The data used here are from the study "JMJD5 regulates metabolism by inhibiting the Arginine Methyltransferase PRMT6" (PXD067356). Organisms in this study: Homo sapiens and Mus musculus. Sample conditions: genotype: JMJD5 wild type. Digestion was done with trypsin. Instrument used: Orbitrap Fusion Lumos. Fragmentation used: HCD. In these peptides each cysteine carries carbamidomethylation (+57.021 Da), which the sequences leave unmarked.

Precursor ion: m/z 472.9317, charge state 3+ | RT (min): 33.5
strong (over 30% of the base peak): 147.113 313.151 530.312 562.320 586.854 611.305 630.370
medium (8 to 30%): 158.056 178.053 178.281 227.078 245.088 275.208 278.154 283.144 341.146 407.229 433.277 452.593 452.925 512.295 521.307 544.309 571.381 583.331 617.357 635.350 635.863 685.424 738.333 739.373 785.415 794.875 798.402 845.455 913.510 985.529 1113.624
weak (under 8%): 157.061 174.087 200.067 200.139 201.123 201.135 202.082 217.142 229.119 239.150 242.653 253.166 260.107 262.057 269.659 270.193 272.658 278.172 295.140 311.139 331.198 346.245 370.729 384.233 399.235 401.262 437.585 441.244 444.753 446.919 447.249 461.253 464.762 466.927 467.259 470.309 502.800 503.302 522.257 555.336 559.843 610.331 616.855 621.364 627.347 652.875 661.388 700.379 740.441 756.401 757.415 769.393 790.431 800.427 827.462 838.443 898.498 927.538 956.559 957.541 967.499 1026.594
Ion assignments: y1 (147.11), y2 (275.21), y3 (346.25), y4 (433.28), y4^2 (217.14), y5 (562.32), y6 (661.39), y6^2 (331.20), y7 (790.43), y9^2 (530.31), y10^2 (586.85), y11^2 (630.37), b1 (158.06), b2 (245.09), b6 (756.40), y5-18 (544.31), y5-18^2 (272.66), y8-18^2 (464.76), y9-18^2 (521.31), y11-18^2 (621.36), b2-18 (227.08), b3-17 (341.15), b5-17 (610.33), b6-17 (739.37), b7-17 (838.44), prec-18^3 (466.93), prec-17^3 (467.26), internal-AK (200.14), internal-SL (201.12), internal-EV (229.12), internal-LR (270.19), internal-LRE (399.24), internal-SLLR (470.31)
Peptide: (+43.01)-NSLLREVESAKK (0.90)
Chemical formula: C59H105N19O21
Theoretical neutral mass: 1415.7732 Da
Precursor mass error: +0.0 ppm
Matched intensity: 49%
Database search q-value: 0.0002
Taxon: Homo sapiens
Residues the ladder does not order: L4-R5